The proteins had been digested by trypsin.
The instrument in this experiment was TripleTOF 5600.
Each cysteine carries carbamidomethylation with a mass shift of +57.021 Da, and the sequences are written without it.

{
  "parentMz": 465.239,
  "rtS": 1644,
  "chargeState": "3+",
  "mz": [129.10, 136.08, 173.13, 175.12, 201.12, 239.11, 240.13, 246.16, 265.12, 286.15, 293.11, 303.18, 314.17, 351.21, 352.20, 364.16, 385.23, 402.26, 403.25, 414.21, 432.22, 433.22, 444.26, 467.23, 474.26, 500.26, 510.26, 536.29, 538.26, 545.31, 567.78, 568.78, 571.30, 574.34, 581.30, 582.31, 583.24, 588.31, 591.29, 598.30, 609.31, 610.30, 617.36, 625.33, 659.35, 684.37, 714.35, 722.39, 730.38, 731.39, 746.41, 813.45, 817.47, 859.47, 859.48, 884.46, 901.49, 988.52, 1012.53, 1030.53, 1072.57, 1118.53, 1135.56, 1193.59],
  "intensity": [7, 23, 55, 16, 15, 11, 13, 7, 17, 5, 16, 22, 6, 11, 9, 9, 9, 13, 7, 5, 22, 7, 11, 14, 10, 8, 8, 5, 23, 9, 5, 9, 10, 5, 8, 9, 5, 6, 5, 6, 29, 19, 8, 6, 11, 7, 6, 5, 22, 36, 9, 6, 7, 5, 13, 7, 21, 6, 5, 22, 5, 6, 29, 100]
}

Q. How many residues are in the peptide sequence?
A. 12 residues in total.

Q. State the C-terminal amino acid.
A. Arginine, i.e. R.

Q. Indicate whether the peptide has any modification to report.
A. Negative.

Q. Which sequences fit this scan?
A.
  SLYEAELADARR (99%)

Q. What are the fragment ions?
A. y1 = 175.12 | y3 = 402.26 | y5 = 588.31 | y6^2 = 351.21 | y8 = 901.49 | y9 = 1030.53 | y10 = 1193.59 | b2 = 201.12 | b11^2 = 610.30 | y3-17 = 385.23 | y4-17 = 500.26 | y5-17 = 571.30 | y5-17^2 = 286.15 | y6-17 = 684.37 | y8-17 = 884.46 | y9-18 = 1012.53 | a2 = 173.13 | internal YE-28 = 265.12 | internal YE = 293.11 | internal AEL = 314.17 | imm Y = 136.08

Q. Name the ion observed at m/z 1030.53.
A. The ion y9 gives the peak at m/z 1030.53; it corresponds to the last 9 residues (EAELADARR), charge 1+.

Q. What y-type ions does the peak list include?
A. y1, y3, y5, y6, y8, y9 and y10.

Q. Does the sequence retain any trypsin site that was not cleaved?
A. 1 missed, following R11.